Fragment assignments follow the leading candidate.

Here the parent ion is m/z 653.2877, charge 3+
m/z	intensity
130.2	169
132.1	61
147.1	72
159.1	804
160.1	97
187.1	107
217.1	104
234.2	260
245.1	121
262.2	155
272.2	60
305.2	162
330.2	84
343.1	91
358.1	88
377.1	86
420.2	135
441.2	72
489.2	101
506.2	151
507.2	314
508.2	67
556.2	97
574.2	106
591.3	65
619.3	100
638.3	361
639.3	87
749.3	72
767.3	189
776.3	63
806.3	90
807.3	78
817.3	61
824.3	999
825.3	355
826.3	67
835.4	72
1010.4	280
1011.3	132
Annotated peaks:
147.1: y1
159.1: imm W
234.2: a2
245.1: b2-NH3
262.2: b2
305.2: y3
377.1: b3
420.2: y4
489.2: b4-NH3 or y5-H2O
506.2: b4
507.2: y5
508.2: y5 isotope
591.3: a5
619.3: b5
638.3: y6
639.3: y6 isotope
749.3: y7-H2O
767.3: y7
806.3: y8-H2O
817.3: b7-H2O
824.3: y8
825.3: y8 isotope
835.4: b7
1010.4: y9
1011.3: y9 isotope
Sequence: NFDELTDLWGEMSDSAK
Match confidence: very high
Modified residues: none
Calculated mass: 1956.8411 Da
Precursor error: +0.1 ppm
From protein: VWFA domain-containing protein (Tery_3508, Q10YS6)
Organism: Trichodesmium erythraeum
Precursor neutral mass: 1956.841 Da
Order taken from the database: N1-F2, T6-D7, S15-A16

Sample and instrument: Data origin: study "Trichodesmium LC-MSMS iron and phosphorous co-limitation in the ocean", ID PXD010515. Derived from Trichodesmium erythraeum IMS101. Experimental condition: strain: IMS101. The digesting enzyme was trypsin. The experiment used Orbitrap Fusion as its mass spectrometer. Fragments were measured at unit resolution, so match them within 0.5 m/z.